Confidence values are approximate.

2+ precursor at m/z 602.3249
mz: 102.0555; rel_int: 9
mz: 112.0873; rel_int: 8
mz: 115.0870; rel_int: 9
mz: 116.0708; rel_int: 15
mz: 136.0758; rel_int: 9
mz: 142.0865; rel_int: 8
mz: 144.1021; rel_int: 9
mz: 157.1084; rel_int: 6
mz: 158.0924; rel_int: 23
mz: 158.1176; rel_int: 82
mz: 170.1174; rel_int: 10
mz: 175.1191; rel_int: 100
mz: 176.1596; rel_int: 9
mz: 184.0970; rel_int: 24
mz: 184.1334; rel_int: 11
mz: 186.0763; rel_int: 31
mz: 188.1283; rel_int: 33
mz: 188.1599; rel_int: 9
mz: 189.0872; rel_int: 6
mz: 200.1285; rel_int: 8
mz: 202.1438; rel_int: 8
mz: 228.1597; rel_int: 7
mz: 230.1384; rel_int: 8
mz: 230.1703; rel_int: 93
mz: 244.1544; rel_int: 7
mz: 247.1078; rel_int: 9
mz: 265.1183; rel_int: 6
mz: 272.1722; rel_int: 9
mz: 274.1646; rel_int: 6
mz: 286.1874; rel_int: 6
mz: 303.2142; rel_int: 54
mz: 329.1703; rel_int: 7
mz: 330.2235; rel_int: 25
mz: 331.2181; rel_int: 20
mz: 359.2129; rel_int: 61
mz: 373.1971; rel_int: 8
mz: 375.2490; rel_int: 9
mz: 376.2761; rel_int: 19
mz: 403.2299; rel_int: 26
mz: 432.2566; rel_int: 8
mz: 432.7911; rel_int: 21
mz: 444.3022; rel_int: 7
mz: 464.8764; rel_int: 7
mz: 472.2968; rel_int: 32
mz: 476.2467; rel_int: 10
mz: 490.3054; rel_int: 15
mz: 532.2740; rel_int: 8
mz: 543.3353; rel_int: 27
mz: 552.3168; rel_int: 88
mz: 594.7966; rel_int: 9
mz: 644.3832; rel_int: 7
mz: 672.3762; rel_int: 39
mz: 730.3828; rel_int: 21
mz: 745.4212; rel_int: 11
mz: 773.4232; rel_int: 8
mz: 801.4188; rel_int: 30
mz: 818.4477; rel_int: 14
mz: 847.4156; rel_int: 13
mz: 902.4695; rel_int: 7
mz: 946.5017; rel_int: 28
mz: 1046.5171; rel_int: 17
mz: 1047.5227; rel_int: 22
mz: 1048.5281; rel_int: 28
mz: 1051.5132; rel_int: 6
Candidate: [+229.1629]-ELAEEK[+100.0160]R, probability 45% or [+229.1629]-EIAEEK[+100.0160]R, probability 45%
Measured neutral mass: 1202.635 Da
Labelled peaks (top candidate):
mz,ion
102.0555,imm E
112.0873,imm R-NH3
157.1084,y1-H2O
158.0924,y1-NH3
175.1191,y1
230.1703,intact tag
331.2181,a1
359.2129,b1
403.2299,y2
444.3022,a2
472.2968,b2
532.2740,y3
543.3353,b3
644.3832,a4
672.3762,b4
773.4232,a5
801.4188,b5

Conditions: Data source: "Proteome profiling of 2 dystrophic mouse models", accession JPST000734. Sample species: Mus musculus. Sample details: strain: C57BL/6 background; material: tibialis anterior muscle; health: mixed: healthy and Duchenne muscular dystrophy models; multiplexed genotypes: wild type, mdx, mdx52 (3 mice each); fraction: IEF fraction 22. Enzyme used for proteolysis: trypsin. Fragmentation by HCD; spectra measured on Q Exactive.